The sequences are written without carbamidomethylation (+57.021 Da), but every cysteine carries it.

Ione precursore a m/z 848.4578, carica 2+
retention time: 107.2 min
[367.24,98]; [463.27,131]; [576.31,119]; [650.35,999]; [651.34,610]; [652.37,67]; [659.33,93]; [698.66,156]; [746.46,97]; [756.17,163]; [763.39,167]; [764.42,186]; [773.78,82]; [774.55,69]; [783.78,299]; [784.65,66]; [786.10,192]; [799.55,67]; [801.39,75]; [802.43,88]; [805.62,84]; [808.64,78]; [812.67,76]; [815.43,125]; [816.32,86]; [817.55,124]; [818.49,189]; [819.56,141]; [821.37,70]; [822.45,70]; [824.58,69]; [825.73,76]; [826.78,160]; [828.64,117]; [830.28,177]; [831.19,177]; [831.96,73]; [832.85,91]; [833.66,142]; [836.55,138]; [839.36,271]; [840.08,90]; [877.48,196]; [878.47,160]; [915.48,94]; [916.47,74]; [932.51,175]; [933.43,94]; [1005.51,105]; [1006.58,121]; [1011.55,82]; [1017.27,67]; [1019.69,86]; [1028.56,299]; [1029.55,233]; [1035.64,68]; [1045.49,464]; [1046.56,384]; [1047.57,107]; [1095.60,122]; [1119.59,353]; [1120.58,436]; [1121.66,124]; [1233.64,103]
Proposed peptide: FVQLLYSSVENIQR (prob. 50%)
Neutral mass: 1694.901 Da
Fragment matches:
[367.24,98] [none]; [463.27,131] [none]; [576.31,119] [none]; [650.35,999] [none]; [651.34,610] [none]; [652.37,67] [none]; [659.33,93] [y5]; [698.66,156] [none]; [746.46,97] [b6-H2O]; [756.17,163] [none]; [763.39,167] [none]; [764.42,186] [b6]; [773.78,82] [none]; [774.55,69] [none]; [783.78,299] [none]; [784.65,66] [none]; [786.10,192] [none]; [799.55,67] [none]; [801.39,75] [none]; [802.43,88] [none]; [805.62,84] [none]; [808.64,78] [none]; [812.67,76] [none]; [815.43,125] [none]; [816.32,86] [none]; [817.55,124] [none]; [818.49,189] [none]; [819.56,141] [none]; [821.37,70] [none]; [822.45,70] [none]; [824.58,69] [none]; [825.73,76] [none]; [826.78,160] [none]; [828.64,117] [none]; [830.28,177] [none]; [831.19,177] [none]; [831.96,73] [none]; [832.85,91] [none]; [833.66,142] [none]; [836.55,138] [none]; [839.36,271] [precursor-H2O^2]; [840.08,90] [none]; [877.48,196] [none]; [878.47,160] [none]; [915.48,94] [y8-NH3]; [916.47,74] [none]; [932.51,175] [y8]; [933.43,94] [y8 iso1]; [1005.51,105] [none]; [1006.58,121] [none]; [1011.55,82] [none]; [1017.27,67] [none]; [1019.69,86] [b9-H2O]; [1028.56,299] [none]; [1029.55,233] [none]; [1035.64,68] [none]; [1045.49,464] [none]; [1046.56,384] [none]; [1047.57,107] [none]; [1095.60,122] [y9]; [1119.59,353] [none]; [1120.58,436] [none]; [1121.66,124] [none]; [1233.64,103] [none]

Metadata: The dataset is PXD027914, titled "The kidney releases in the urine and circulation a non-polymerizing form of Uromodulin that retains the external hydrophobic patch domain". The sample was taken from Homo sapiens. Sample conditions: method: Orbitrap Fusion Lumos, trypsin digest, CID. Protein digestion was performed with trypsin. Fragmentation technique: CID. Fragment masses are of low resolution, good to about 0.5 m/z.